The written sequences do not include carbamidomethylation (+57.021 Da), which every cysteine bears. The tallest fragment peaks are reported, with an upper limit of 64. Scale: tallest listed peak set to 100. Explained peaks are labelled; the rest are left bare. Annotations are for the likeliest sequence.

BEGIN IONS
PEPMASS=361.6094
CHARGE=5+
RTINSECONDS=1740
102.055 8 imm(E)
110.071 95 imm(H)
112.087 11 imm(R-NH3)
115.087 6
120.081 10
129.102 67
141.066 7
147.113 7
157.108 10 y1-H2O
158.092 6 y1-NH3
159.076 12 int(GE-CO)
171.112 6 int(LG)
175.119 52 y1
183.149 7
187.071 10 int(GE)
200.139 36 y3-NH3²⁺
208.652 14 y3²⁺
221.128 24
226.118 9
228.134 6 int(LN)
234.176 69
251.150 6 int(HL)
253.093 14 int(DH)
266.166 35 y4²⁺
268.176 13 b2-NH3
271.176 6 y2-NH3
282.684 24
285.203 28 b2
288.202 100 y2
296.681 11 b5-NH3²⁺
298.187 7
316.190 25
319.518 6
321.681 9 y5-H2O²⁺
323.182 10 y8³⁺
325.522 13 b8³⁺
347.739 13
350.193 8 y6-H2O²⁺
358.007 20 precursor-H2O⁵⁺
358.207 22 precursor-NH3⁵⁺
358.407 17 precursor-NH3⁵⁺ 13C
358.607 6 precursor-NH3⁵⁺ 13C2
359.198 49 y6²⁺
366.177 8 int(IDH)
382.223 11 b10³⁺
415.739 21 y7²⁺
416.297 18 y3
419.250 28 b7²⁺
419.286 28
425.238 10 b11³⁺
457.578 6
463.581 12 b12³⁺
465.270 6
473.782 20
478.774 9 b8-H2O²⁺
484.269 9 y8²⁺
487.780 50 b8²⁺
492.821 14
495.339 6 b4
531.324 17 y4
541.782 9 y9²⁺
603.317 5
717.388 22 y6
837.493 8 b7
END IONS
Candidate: RKPLNIDHLGEDKLR (prob. 0.99)
Modified residues: none
Formula: C78H134N26O23
Explained intensity: 71%
From protein: Troponin T, fast skeletal muscle (TNNT3, P45378)
Protein positions: 194-208
Order not shown by the fragments: R1-K2, P3-L4, N5-I6

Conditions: The specimen is from Homo sapiens. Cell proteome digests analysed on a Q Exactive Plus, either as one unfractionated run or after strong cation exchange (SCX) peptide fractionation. Protein cleavage by trypsin. Fragmented using HCD.